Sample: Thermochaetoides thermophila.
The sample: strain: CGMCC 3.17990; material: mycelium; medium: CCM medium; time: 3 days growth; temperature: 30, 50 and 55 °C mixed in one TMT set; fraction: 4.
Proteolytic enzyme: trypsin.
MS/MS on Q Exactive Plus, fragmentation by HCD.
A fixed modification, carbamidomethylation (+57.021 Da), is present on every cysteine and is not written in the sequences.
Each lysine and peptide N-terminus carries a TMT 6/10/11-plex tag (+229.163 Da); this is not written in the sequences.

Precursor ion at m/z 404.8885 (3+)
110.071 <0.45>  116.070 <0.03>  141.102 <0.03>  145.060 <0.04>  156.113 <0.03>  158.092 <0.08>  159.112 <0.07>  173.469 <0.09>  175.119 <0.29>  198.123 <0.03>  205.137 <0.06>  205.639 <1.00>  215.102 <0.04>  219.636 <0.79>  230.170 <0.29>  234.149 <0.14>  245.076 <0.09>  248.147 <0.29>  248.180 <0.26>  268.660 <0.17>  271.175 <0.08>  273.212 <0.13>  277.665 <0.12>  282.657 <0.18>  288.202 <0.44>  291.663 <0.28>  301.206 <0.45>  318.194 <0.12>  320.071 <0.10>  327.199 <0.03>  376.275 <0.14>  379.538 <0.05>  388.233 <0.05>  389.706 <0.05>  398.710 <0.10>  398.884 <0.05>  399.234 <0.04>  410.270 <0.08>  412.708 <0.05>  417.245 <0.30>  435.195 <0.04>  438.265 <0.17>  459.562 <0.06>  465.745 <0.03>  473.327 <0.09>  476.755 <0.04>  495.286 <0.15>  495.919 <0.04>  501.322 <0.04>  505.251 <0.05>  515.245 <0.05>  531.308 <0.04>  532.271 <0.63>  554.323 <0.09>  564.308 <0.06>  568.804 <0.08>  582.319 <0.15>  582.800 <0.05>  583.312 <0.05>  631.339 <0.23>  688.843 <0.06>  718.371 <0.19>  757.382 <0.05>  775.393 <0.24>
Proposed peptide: AHGSVDEIR - 99%
Modifications: only the fixed ones
Intensity explained: 67%
Bond coverage: 8 of 8
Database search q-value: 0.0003
Source protein: V-type proton ATPase subunit a (CTHT_0006730, G0RYH7)
Location: 149-157
Species: Chaetomium thermophilum
Neutral mass: 1211.644 Da
Order not fixed by the main ion series: none
Fragment assignments: immonium H at 110.071 | GS internal at 145.060 | y1-NH3 at 158.092 | y1 at 175.119 | VD internal at 215.102 | b2^2+ at 219.636 | tag ion at 230.170 | DE internal at 245.076 | b3^2+ at 248.147 | y2-NH3 at 271.175 | a1 at 273.212 | b4-H2O^2+ at 282.657 | y2 at 288.202 | b4^2+ at 291.663 | b1 at 301.206 | b6-H2O^2+ at 389.706 | b6^2+ at 398.710 | precursor-H2O^3+ at 398.884 | y3-H2O at 399.234 | a2 at 410.270 | y3 at 417.245 | b2 at 438.265 | b3 at 495.286 | y4-NH3 at 515.245 | y4 at 532.271 | a4 at 554.323 | b4-H2O at 564.308 | b4 at 582.319 | y5 at 631.339 | y6 at 718.371 | y7-H2O at 757.382 | y7 at 775.393